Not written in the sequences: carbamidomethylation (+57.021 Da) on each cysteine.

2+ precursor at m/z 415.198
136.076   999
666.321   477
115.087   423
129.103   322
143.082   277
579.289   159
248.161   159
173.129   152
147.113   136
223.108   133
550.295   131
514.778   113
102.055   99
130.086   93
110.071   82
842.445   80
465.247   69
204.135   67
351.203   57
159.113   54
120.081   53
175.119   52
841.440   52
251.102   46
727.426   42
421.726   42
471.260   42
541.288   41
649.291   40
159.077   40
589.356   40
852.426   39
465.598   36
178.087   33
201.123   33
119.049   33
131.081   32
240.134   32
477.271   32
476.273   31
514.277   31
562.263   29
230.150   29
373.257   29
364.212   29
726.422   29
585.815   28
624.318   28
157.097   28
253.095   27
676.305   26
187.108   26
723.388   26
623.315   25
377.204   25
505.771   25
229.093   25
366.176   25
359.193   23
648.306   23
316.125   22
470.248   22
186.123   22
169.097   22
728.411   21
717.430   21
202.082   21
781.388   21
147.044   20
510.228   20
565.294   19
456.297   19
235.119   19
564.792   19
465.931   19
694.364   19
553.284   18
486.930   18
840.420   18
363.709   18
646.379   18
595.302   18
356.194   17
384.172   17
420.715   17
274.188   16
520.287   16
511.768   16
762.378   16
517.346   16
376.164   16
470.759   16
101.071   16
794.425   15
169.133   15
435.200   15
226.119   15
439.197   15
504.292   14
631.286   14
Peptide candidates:
1. YSNNFGK	0.99
Modified residues: none | Formula: C37H52N10O12 | Bond coverage: 6 of 6 | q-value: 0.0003 | Measured neutral mass: 828.381 Da | Peptide ends: one end was not made by the enzyme
Fragment assignments: 120.081 = Imm-F | 129.103 = y1-H2O+ | 130.086 = y1-NH3+ | 136.076 = Imm-Y | 147.113 = y1+ | 186.123 = y2-H2O+ | 187.108 = y2-NH3+ | 204.135 = y2+ | 223.108 = a2+ | 251.102 = b2+ | 316.125 = internal SNN | 351.203 = y3+ | 376.164 = internal NNF | 465.247 = y4+ | 562.263 = y5-NH3+ | 579.289 = y5+ | 648.306 = y6-H2O+ | 649.291 = y6-NH3+ | 666.321 = y6+

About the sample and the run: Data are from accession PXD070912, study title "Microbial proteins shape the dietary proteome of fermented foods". Sample details: material: tempeh; extract: SDS lysate, S-Trap tryptic peptides. The enzyme used for digestion was trypsin. Instrument = Orbitrap Exploris 480; fragmentation = HCD.